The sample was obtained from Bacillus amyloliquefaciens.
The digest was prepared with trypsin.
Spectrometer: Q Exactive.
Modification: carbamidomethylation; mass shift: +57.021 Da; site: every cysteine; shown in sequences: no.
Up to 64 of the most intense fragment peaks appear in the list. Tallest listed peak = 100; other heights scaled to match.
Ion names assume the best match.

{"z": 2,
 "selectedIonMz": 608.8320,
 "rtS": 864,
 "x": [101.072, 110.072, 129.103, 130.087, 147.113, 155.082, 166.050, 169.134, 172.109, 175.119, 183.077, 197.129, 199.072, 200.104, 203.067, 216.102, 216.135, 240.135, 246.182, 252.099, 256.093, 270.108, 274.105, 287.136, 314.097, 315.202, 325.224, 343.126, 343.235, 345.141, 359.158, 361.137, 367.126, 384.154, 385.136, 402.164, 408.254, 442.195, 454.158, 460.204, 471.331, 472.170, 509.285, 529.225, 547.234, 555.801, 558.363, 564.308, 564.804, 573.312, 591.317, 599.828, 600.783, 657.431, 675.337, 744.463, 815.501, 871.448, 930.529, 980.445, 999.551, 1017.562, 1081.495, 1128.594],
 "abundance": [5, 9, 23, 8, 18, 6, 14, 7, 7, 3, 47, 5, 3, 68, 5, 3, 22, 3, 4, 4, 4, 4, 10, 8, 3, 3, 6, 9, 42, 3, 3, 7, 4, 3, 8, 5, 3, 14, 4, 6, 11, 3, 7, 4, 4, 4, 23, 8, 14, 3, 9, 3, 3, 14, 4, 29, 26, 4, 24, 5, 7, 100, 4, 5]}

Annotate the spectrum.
{"y1": 147.113, "y2": 246.182, "y3": 343.235, "y4": 471.331, "y5": 558.363, "y6": 657.431, "y7": 744.463, "y8": 815.501, "y8^2": 408.254, "y9": 930.529, "y10": 1017.562, "y10^2": 509.285, "y11^2": 573.312, "b2": 200.104, "b3": 287.136, "b4": 402.164, "y1-H2O": 129.103, "y1-NH3": 130.087, "y3-H2O": 325.224, "y10-H2O": 999.551, "y11-NH3": 1128.594, "y11-H2O^2": 564.308, "y11-NH3^2": 564.804, "b2-NH3": 183.077, "b3-NH3": 270.108, "b4-H2O": 384.154, "b4-NH3": 385.136, "a2": 172.109, "p-H2O^2": 599.828, "internal PV-CO": 169.134, "internal PV": 197.129, "internal SD": 203.067, "internal SK": 216.135, "internal SDA-H2O": 256.093, "internal SDA": 274.105, "internal VSK": 315.202, "internal SDAS": 361.137, "imm Q": 101.072}

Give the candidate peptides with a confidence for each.
AQSDASVSKPVK
Estimated confidence: firm, 99%

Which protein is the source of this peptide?
Uncharacterized protein (PV946_15865, A0AAP3YGA9), residues 106 to 117.

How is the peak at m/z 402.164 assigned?
At m/z 402.164 the ion is b4, which denotes the first 4 residues (AQSD), charge 1+.

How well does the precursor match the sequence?
Referenced to the computed m/z of 608.8302, the error is +2.9 ppm.

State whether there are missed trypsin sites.
No.